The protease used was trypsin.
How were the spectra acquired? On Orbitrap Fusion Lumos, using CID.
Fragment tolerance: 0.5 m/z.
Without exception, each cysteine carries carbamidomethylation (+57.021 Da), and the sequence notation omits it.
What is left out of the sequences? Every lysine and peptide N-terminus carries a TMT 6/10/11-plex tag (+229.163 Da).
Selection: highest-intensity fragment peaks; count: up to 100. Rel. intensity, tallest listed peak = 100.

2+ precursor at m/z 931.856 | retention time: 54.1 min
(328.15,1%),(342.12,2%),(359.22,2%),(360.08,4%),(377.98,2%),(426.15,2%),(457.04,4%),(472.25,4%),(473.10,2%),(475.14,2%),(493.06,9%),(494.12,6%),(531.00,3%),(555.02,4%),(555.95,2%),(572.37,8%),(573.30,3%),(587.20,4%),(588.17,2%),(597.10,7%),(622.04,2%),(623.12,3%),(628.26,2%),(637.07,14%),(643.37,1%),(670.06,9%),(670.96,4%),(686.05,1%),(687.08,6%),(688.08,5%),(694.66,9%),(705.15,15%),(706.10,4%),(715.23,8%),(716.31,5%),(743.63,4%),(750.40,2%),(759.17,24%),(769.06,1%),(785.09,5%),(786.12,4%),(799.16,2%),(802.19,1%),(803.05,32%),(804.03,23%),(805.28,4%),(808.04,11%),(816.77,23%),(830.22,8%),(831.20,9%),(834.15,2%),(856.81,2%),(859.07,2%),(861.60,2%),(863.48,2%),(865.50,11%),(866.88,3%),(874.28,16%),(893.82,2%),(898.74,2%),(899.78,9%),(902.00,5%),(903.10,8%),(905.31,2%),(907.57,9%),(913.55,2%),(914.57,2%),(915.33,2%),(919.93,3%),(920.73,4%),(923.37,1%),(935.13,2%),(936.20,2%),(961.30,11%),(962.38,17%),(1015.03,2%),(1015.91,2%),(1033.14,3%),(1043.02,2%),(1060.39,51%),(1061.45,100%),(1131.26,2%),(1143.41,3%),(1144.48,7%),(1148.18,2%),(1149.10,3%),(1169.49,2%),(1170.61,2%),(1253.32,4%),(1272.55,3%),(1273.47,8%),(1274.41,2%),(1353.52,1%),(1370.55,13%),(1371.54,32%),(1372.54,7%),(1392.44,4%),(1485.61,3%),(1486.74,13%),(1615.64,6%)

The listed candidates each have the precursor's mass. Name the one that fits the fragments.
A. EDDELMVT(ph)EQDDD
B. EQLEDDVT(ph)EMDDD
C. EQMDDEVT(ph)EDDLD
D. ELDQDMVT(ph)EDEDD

Choose D, ELDQDMVT(ph)EDEDD. Looking at matched b and y ions, we get 7 for A, 2 for B, 2 for C and 16 for D.

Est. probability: 0.99
Annotation:
mz,ion
377.98,y3 +EDD
493.06,y4 +D
622.04,y5 +E
803.05,y6 +T(ph)
1033.14,y8 +MV
1148.18,y9 +D
472.25,b2 +EL
587.20,b3 +D
715.23,b4 +Q
830.22,b5 +D
961.30,b6 +M
1060.39,b7 +V
1370.55,b9 +T(ph)E
1485.61,b10 +D
360.08,y3-18
705.15,y6-98
785.09,y6-18
935.13,y8-98
1143.41,b8-98
1272.55,b9-98
588.17,b3+i
706.10,y6-98+i
716.31,b4+i
936.20,y8-98+i